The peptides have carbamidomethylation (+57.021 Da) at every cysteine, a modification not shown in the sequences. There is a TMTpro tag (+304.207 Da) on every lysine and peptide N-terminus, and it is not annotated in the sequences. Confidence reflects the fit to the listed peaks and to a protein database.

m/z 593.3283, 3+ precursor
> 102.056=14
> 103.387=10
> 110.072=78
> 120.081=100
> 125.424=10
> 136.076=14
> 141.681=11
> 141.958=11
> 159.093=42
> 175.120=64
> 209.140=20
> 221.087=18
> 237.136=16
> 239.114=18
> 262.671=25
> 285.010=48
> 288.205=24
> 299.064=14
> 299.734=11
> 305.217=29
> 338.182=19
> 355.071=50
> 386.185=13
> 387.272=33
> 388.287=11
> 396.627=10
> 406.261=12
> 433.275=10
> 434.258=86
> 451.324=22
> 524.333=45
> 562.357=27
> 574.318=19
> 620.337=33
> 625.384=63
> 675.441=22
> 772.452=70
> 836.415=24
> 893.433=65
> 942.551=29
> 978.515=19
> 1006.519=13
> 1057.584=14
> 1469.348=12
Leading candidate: EWTDGLFTHVLR [99%]
Modified residues: only the fixed ones; Elemental formula: C76[13C]7H125N19[15N]2O22; Cleavages seen: 11 of 11; Order taken from the database: none
Fragment ions:
immonium E	102.06
immonium H	110.07
immonium F	120.08
immonium W	159.09
y1	175.12
int HV-CO	209.14
int HV	237.14
int TH	239.11
y4++	262.67
y2	288.21
tag ion	305.22
int THV	338.18
int FTH	386.19
y3	387.27
a1	406.26
b1	434.26
y4	524.33
b2	620.34
y5	625.38
y6	772.45
b4	836.42
b5	893.43
y8	942.55
b6	1006.52
y9	1057.58

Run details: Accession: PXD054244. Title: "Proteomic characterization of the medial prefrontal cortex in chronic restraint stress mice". Species: Mus musculus. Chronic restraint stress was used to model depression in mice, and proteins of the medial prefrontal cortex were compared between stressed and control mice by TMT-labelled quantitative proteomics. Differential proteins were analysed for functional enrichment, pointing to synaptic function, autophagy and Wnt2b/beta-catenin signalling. Experimental condition: material: medial prefrontal cortex. Digestion protease: trypsin. Run on Orbitrap Fusion Lumos.